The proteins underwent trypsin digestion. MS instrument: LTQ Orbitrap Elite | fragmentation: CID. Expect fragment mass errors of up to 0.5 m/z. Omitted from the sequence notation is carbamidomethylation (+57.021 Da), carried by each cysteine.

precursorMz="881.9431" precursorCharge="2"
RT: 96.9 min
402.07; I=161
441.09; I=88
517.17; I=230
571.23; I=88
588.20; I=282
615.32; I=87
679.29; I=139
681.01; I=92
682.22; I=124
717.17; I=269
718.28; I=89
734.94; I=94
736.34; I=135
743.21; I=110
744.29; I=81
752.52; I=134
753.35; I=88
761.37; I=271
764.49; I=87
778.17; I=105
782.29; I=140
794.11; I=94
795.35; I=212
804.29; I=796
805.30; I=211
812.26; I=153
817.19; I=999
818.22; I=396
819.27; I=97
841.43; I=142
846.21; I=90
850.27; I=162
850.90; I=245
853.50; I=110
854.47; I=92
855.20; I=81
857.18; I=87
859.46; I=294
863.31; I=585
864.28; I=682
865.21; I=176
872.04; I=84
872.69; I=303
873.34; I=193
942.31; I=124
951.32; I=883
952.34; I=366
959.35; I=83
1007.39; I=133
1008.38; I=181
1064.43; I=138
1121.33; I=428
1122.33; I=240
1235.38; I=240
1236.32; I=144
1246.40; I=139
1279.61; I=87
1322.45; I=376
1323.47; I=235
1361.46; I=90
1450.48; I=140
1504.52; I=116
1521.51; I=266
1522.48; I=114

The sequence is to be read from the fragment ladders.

With m/z 881.9431 and charge 2+, the precursor has a neutral mass of 1761.872 Da.

y ions read from the C-terminal end; the starting point is water plus a proton (19.018):
y 402.07: +383.05 = a gap, left open
y 517.17: +115.10 = D
y 588.20: +71.03 = A
y 717.17: +128.97 = E
y 804.29: +87.12 = S
y 951.32: +147.03 = F
y 1064.43: +113.11 = L/I
y 1121.33: +56.90 = G
y 1235.38: +114.05 = N
y 1322.45: +87.07 = S
y 1450.48: +128.03 = K/Q
y 1521.51: +71.03 = A
Final y -> MH+: 241.37 = a gap that may be K/Q + L/I (this step gives no order)

b series read N-terminus first; origin at a proton (1.007):
b 441.09: +440.08 = a gap, left open
b 812.26: +371.17 = a gap, left open
b 959.35: +147.09 = F
b 1246.40: +287.05 = a gap that may be M + R, or T + W (this step gives no order)
b 1361.46: +115.06 = D
Remainder from the last b ion to MH+ minus water: 383.41 = a gap, left open

Reading, N- to C-terminus: [241.37]A(K/Q)SNGLFSEAD[383.05] (unresolved stretches are given as masses). I and L are not distinguished.

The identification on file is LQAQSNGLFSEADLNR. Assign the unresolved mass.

- LQ: calculated 241.143, observed 241.37
- LNR: calculated 383.228, observed 383.05
Its calculated mass is 1761.865 Da, and the precursor gives 1761.872.

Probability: 0.99
Fragment annotation:
951.32  y8+
804.29  y7+
1121.33  y10+
1322.45  y12+
952.34  y8+ 13C
872.69  precursor-H2O++
588.20  y5+
761.37  y14++
717.17  y6+
1521.51  y14+
1235.38  y11+
1122.33  y10+ 13C
1323.47  y12+ 13C
517.17  y4+
805.30  y7+ 13C
402.07  y3+
812.26  b8+
1236.32  y11+ 13C
1450.48  y13+
1246.40  b12+
1064.43  y9+
942.31  b9-NH3+
682.22  b7-NH3+
1504.52  y14-NH3+
1522.48  y14+ 13C
794.11  b8-H2O+
1361.46  b13+
718.28  y6+ 13C
441.09  b4+
959.35  b9+